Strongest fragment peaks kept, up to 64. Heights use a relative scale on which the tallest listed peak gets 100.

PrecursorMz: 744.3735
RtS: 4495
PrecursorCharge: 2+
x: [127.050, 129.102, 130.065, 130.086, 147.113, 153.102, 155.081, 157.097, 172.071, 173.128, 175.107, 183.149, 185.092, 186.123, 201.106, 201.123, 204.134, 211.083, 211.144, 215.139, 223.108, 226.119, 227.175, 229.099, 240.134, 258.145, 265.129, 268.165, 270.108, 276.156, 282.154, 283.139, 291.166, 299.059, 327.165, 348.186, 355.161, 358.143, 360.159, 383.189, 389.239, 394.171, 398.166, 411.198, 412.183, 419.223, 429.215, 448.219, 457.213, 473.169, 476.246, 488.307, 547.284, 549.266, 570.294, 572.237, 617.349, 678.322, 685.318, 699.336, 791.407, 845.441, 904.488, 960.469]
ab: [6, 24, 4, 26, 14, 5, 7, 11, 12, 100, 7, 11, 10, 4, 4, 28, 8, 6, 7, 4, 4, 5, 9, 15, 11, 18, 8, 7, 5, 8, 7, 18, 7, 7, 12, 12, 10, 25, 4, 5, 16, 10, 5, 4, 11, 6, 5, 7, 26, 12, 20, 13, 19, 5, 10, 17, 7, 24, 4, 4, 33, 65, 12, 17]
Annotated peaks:
129.102  y1-H2O
130.086  y1-NH3
147.113  y1
157.097  internal GV
172.071  internal GN
173.128  a2
201.106  internal PM-CO
201.123  b2
229.099  internal PM
240.134  b3-H2O
258.145  b3
276.156  y2
355.161  b4-NH3
358.143  internal PME
360.159  internal MEV
389.239  y3
411.198  b5-H2O
412.183  b5-NH3
457.213  internal PMEV
473.169  internal DPME
488.307  y4
570.294  internal PMEVI
617.349  y5
699.336  internal PMEVIE
845.441  y7
960.469  y8
Putative peptide: SLGNGVDPMEVIEK [99%]
Modified residues: none
Precursor error: -0.9 ppm
Cleavages seen: 9 of 13
Species: Priestia megaterium
Probably mixed in: TTDGPLLLMAGAGSGK [z=2] - y2 204.134, y3 291.166, y4 348.186, y5 419.223, y6 476.246, y7 547.284, y8 678.322, y9 791.407, y10 904.488

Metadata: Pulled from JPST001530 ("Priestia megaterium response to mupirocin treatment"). Sample: Priestia megaterium NBRC 15308 = ATCC 14581. Sample details: strain: NBRC 15308 (ATCC 14581). The proteins underwent trypsin digestion. Note that the instrument was Q Exactive.